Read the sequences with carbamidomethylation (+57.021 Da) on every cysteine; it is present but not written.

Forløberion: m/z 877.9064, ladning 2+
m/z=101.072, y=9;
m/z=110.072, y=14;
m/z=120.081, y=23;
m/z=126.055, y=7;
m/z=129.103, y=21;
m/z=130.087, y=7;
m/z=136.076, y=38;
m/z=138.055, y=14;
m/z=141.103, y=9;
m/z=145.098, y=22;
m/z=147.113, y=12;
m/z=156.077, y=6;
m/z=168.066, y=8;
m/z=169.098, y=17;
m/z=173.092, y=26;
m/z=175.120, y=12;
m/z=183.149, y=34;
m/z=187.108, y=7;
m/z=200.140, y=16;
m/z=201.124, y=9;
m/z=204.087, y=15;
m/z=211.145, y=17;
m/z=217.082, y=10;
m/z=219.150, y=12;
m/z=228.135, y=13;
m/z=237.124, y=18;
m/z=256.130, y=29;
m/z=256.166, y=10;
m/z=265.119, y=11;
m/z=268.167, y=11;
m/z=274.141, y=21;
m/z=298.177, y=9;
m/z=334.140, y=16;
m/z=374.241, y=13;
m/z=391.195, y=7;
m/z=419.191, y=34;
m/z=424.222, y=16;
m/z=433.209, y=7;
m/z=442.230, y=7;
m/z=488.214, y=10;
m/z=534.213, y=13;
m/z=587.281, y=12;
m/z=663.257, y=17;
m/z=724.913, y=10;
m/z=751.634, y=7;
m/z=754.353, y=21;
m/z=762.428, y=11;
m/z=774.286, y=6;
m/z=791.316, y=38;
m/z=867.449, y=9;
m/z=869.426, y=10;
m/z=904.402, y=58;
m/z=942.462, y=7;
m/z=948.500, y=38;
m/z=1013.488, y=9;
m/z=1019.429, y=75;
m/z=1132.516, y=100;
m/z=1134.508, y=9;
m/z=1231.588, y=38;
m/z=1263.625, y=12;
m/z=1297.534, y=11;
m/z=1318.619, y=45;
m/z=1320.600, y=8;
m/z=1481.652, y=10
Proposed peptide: TATYSVLDIQEDRED (0.99)
Mass error: -1.4 ppm | Share of listed intensity explained: 53% | Bonds covered: 11 of 14 | Protein: Eukaryotic translation initiation factor 5A (eIF5A, Q387H6) | Organism: Trypanosoma brucei | Precursor neutral mass: 1753.798 Da | Order not shown by the fragments: T1-A2, R13-D15
What each peak is: y3 419.191; y4 534.213; y5 663.257; y6 791.316; y7 904.402; y8 1019.429; y9 1132.516; y10 1231.588; y11 1318.619; b2 173.092; b3 274.141; y6-NH3 774.286; b3-H2O 256.130; a2 145.098; int(SV-H2O) 169.098; int(SV) 187.108; int(TY-CO) 237.124; int(TY) 265.119; imm(Q) 101.072; imm(Y) 136.076

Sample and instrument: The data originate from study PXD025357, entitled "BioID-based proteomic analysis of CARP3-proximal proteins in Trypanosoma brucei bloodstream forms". The origin of the sample is Trypanosoma brucei. Recorded for this sample: material: cells; time: bloodstream form. Protein digestion was performed with trypsin. Measured on Q Exactive. Fragment m/z values are singly charged equivalents where a charge could be assigned, and as recorded otherwise.